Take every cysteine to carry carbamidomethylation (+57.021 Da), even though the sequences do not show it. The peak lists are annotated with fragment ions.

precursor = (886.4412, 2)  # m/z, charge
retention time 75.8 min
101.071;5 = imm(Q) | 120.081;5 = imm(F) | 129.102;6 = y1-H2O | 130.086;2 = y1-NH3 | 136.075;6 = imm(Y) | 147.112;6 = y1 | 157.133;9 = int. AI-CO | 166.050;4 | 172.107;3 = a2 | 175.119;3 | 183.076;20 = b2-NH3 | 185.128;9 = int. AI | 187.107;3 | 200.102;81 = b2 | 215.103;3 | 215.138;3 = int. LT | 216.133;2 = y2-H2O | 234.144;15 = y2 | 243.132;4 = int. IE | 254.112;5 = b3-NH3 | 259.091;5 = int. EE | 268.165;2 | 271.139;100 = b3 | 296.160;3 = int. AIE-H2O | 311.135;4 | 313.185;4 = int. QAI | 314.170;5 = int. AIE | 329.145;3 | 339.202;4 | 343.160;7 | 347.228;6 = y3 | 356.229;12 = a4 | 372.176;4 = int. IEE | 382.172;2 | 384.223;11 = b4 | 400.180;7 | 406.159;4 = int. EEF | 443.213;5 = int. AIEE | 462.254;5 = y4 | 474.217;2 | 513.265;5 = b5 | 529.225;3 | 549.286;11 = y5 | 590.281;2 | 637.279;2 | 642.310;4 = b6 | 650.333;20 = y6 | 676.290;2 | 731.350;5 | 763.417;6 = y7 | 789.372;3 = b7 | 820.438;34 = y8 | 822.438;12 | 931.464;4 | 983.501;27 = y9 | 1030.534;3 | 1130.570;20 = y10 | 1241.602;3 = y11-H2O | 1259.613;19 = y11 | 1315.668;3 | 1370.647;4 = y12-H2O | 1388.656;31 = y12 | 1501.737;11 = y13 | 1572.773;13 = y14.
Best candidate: AQAIEEFYGLTSDISK (secure, 99%)
Mods: none
Molecular formula: C79H122N18O28
Calculated mass: 1770.8676 Da
Observed mass: 1770.868 Da
Residues whose order the peaks leave open: A1-Q2

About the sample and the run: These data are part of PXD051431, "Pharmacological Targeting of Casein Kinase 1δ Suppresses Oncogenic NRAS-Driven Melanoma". In terms of species, the sample is from Homo sapiens. The digesting enzyme was trypsin. The peptide ions were fragmented by HCD; the mass spectrometer was Q Exactive.